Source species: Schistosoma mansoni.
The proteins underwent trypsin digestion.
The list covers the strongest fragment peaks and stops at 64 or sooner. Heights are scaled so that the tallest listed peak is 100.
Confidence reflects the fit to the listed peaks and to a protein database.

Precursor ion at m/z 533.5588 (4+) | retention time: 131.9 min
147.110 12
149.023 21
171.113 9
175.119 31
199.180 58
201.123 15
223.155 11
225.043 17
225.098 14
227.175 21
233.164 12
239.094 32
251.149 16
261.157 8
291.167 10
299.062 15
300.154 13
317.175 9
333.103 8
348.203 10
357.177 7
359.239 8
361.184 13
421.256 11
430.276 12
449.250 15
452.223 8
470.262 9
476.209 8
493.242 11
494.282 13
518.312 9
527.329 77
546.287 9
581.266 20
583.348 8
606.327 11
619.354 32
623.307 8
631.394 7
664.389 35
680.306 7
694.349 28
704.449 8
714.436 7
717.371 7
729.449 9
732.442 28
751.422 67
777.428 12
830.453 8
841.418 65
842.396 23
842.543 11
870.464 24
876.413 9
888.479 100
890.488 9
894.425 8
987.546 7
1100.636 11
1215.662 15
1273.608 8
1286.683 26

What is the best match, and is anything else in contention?
  TPLHIGLIADLVHSHPAALR: 0.99

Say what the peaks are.
175.119: y1, 359.239: y3, 430.276: y4, 527.329: y5, 664.389: y6, 751.422: y7, 888.479: y8, 987.546: y9, 494.282: y9²⁺, 1100.636: y10, 1215.662: y11, 1286.683: y12, 449.250: b4, 619.354: b6, 732.442: b7, 870.464: y8-H2O, 714.436: b7-H2O, 171.113: a2, 421.256: a4, 704.449: a7, 199.180: internal-LI-CO, 223.155: internal-LH-CO, 225.098: internal-HS, 227.175: internal-LI, 251.149: internal-LH, 300.154: internal-IAD, 348.203: internal-PLH, 518.312: internal-PLHIG, 631.394: internal-PLHIGL

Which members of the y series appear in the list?
y1, y3, y4, y5, y6, y7, y8, y9, y10, y11 and y12.